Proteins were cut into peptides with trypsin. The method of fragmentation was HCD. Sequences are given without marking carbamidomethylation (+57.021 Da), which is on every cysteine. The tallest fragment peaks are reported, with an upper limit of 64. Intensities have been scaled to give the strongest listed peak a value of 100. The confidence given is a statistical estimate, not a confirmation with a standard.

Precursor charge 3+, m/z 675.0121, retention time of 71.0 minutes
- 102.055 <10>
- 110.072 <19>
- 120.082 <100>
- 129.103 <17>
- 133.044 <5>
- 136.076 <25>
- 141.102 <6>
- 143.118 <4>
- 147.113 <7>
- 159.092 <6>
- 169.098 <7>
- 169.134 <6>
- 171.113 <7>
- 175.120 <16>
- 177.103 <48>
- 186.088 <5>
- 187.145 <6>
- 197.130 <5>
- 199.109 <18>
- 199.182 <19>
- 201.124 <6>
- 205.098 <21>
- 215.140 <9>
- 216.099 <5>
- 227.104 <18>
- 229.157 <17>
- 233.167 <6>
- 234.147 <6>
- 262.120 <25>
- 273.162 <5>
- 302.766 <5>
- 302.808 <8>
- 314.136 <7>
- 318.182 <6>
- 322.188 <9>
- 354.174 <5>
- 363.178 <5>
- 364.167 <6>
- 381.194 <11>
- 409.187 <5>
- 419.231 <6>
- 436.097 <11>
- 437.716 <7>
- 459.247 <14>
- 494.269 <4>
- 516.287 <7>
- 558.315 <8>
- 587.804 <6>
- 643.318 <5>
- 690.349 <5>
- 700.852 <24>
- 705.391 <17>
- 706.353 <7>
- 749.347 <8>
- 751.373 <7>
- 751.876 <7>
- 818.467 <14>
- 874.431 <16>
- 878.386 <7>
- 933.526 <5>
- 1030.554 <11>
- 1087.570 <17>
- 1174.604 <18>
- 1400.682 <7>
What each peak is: 175.120 y1 | 322.188 y2 | 459.247 y3 | 558.315 y4 | 705.391 y5 | 818.467 y6 | 1030.554 y8 | 1087.570 y9 | 1174.604 y10 | 587.804 y10++ | 1400.682 y12 | 700.852 y12++ | 751.373 y13++ | 205.098 b2 | 262.120 b3 | 409.187 b4 | 643.318 y11-H2O++ | 177.103 a2 | 381.194 a4 | 171.113 TP-CO internal | 187.145 IT-CO internal | 197.130 IT-H2O internal | 199.109 TP internal | 215.140 IT internal | 227.104 PE internal | 314.136 PES internal | 318.182 GFI internal | 419.231 GFIT internal | 102.055 immonium E | 110.072 immonium H | 120.082 immonium F | 751.876 y13++ iso1
Likeliest peptide: GFGFITPESGPDLFVHFR
Confidence in the match: 99%
Modifications: none
Precursor mass error: +7.2 ppm
Matched intensity: 66%
Bond coverage: 14 of 17
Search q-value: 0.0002
Neutral mass: 2022.014 Da
Residues the ladder does not order: G1-F2, P7-E8, P11-D12